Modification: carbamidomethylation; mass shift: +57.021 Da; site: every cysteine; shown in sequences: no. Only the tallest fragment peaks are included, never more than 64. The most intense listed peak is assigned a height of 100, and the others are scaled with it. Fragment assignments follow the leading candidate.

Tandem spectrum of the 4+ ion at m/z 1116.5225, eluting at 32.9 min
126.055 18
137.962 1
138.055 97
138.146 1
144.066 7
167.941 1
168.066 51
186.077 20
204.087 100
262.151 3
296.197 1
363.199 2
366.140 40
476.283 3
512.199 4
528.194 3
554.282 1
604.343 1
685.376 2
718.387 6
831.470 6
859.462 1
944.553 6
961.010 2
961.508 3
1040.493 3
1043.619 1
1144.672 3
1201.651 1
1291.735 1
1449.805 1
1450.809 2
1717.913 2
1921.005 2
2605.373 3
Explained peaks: [(262.151, "y2 +SR"), (363.199, "y3 +T"), (476.283, "y4 +L"), (604.343, "y5 +Q"), (718.387, "y6 +N"), (831.470, "y7 +L"), (944.553, "y8 +I"), (1043.619, "y9 +V"), (1144.672, "y10 +T"), (1291.735, "y11 +F"), (1449.805, "y13 +GT"), (1717.913, "y16 +PGN"), (859.462, "y16^2"), (685.376, "b6"), (296.197, "b3-H2O"), (138.055, "oxonium HexNAc fragment"), (144.066, "oxonium HexNAc fragment"), (168.066, "oxonium HexNAc-2H2O"), (186.077, "oxonium HexNAc-H2O"), (204.087, "oxonium HexNAc"), (366.140, "oxonium HexHexNAc"), (512.199, "oxonium HexHexNAcFuc"), (528.194, "oxonium Hex2HexNAc"), (1201.651, "Y0^2"), (2605.373, "Y1")]
Candidate peptides:
1. LSLLEEPGNGTFTVILNQLTSR, glycosylated (about 2061 Da of glycan, composition uncertain), probability 90%

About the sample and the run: Sample organism: Homo sapiens. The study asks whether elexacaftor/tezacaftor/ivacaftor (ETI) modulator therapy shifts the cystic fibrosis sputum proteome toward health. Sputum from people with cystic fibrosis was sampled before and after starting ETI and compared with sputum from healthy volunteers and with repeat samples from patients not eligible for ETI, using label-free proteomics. Conditions of this sample: material: sputum. Digestion enzyme: trypsin. The instrument used was Q Exactive HF.